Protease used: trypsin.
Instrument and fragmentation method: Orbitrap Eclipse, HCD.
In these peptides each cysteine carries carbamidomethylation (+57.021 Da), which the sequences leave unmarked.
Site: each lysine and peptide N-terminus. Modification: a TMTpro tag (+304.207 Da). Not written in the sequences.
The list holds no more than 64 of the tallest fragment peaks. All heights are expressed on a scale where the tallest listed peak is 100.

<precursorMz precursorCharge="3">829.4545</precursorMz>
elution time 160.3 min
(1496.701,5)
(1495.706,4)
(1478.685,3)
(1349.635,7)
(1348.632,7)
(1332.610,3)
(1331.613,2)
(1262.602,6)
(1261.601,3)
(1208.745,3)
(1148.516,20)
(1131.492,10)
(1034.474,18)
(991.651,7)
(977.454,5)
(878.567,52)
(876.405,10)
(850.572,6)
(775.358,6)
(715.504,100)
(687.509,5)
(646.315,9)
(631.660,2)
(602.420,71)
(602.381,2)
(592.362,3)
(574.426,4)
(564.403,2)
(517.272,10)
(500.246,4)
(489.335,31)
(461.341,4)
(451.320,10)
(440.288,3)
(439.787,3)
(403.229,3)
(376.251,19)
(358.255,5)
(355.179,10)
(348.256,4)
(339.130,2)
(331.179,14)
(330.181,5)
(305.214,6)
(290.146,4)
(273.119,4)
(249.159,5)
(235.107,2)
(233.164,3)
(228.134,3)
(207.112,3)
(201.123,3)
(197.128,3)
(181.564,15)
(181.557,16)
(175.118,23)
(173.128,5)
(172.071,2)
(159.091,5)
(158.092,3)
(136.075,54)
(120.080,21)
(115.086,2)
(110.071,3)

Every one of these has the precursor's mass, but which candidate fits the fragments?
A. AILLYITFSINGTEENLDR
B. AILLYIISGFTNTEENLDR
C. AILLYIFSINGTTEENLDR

C, that is, AILLYIFSINGTTEENLDR.

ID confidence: firm, 99%
Ion assignments: imm F 120.080, imm Y 136.075, y1-NH3 158.092, int. NG 172.071, int. SI-CO 173.128, y1 175.118, int. SI 201.123, int. FS-CO 207.112, int. IN 228.134, int. FS 235.107, y2-NH3 273.119, y2 290.146, whole tag 305.214, a1 348.256, b1 376.251, y3 403.229, a2 461.341, b2 489.335, y4-NH3 500.246, y4 517.272, a3 574.426, b3 602.420, y5 646.315, a4 687.509, b4 715.504, y6 775.358, a5 850.572, y7 876.405, b5 878.567, y8 977.454, b6 991.651, y9 1034.474, y10-NH3 1131.492, y10 1148.516, y11 1261.601, y12-NH3 1331.613, y12-NH3 isotope 1332.610, y12 1348.632, y12 isotope 1349.635, y13-NH3 1478.685, y13 1495.706, y13 isotope 1496.701